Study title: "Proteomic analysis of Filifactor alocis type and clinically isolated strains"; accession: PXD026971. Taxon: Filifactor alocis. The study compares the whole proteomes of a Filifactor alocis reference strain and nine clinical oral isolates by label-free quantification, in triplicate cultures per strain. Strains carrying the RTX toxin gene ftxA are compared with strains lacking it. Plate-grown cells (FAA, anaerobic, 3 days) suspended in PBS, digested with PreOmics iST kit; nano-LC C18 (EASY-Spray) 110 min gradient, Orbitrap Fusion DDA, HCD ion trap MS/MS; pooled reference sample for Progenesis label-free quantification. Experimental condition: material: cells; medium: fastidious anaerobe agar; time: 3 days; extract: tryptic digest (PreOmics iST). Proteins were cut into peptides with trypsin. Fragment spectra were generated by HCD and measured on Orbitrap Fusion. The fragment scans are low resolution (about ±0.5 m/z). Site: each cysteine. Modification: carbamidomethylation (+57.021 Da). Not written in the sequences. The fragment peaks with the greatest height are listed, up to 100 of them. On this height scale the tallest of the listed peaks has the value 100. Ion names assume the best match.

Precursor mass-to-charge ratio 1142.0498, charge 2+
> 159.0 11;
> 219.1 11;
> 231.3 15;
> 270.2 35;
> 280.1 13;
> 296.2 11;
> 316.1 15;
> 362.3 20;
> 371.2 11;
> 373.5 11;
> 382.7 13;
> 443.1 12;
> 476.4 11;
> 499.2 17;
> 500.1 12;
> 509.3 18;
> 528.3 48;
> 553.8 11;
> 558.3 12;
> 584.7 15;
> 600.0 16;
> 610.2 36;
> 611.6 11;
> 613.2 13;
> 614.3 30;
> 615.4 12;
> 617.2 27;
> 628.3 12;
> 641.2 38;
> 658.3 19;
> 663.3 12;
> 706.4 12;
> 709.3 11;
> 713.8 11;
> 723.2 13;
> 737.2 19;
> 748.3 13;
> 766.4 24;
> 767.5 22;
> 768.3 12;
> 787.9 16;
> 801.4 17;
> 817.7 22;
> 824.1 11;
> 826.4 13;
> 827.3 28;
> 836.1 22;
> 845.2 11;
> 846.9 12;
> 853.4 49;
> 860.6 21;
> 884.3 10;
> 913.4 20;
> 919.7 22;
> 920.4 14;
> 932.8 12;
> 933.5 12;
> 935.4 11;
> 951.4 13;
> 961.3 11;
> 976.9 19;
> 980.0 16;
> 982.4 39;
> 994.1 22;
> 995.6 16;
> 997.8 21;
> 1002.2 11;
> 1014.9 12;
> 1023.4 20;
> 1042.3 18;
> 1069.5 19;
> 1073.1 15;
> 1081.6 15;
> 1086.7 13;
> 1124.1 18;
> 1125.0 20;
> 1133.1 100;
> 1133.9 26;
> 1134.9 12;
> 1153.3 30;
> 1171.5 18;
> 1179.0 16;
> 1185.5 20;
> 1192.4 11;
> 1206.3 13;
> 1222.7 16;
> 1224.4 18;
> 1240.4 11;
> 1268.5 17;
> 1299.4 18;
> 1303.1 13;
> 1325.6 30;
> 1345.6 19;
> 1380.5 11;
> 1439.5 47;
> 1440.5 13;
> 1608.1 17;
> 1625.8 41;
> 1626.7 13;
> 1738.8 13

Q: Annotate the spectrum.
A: 362.3 [y_3 +SQK] | 509.3 [y_4 +F] | 610.2 [y_5 +T] | 709.3 [y_6 +V] | 766.4 [y_7 +G] | 853.4 [y_8 +S] | 982.4 [y_9 +E] | 1224.4 [y_11 +EI] | 1325.6 [y_12 +T] | 663.3 [y_12^2] | 1439.5 [y_13 +N] | 1625.8 [y_14 +W] | 1738.8 [y_15 +I] | 658.3 [b_6] | 748.3 [y_7-18] | 316.1 [b_3-17] | 528.3 [b_5-17] | 641.2 [b_6-17] | 826.4 [b_7-18] | 827.3 [b_7-17] | 1171.5 [b_10-17] | 1133.1 [p-18^2] | 159.0 [imm W] | 1440.5 [y_13 iso1] | 1626.7 [y_14 iso1]

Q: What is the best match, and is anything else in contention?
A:
#1 QFGPDIWNTEIESGVTFSQK (prob. 99%)

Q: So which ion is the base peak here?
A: The peak at m/z 1133.1 is assigned to p-18^2, which represents the whole peptide after loss of water.